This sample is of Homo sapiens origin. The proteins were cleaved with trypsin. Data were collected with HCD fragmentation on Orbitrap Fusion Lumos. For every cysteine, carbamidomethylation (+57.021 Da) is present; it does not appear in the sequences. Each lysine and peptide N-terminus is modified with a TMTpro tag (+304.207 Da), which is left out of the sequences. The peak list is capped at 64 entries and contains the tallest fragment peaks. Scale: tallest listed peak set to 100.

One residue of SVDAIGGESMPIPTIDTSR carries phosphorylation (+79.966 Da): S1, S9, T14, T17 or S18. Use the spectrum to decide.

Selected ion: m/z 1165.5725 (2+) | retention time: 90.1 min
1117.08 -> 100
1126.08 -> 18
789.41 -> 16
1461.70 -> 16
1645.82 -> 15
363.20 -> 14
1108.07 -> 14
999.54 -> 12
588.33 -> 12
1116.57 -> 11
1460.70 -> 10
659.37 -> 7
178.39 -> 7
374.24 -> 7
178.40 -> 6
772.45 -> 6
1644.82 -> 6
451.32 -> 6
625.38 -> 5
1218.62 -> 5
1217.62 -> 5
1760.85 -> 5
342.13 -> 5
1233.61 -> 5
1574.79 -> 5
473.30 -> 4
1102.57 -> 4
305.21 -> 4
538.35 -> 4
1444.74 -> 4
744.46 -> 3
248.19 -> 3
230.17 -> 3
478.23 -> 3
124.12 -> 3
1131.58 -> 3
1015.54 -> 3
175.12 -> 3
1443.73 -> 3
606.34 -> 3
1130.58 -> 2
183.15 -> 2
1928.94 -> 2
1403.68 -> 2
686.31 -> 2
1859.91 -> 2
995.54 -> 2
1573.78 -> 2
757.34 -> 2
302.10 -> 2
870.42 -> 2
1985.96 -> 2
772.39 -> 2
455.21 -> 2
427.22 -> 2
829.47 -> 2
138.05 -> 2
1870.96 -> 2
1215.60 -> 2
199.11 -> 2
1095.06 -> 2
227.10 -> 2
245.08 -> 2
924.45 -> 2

Evidence: y11 at 1217.62, y14 at 1460.70 and y16 at 1644.82. Fits S1. Does not fit S9. A modification at S1 accounts for y7 at 789.41, y9 at 999.54 and y14 at 1460.70, whereas one at T14 does not. Compatible with y3 at 363.20, y7 at 789.41 and y9 at 999.54: S1. Not compatible: T17. The peptide is S[+79.9663]VDAIGGESMPIPTIDTSR, with the modification on S1.

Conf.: 99%
Fragment ions: 175.12: y1 | 305.21: intact tag | 363.20: y3 | 427.22: int PTID | 473.30: b2-H3PO4 | 478.23: y4 | 588.33: b3-H3PO4 | 659.37: b4-H3PO4 | 686.31: b3 | 757.34: b4 | 772.39: y7-NH3 | 772.45: b5-H3PO4 | 789.41: y7 | 829.47: b6-H3PO4 | 870.42: b5 | 999.54: y9 | 1015.54: b8-H3PO4 | 1102.57: b9-H3PO4 | 1116.57: precursor-H3PO4(2+) | 1130.58: y10 | 1131.58: y10 iso1 | 1217.62: y11 | 1218.62: y11 iso1 | 1233.61: b10-H3PO4 | 1403.68: y13 | 1443.73: b12-H3PO4 | 1444.74: b12-H3PO4 iso1 | 1460.70: y14 | 1461.70: y14 iso1 | 1573.78: y15 | 1644.82: y16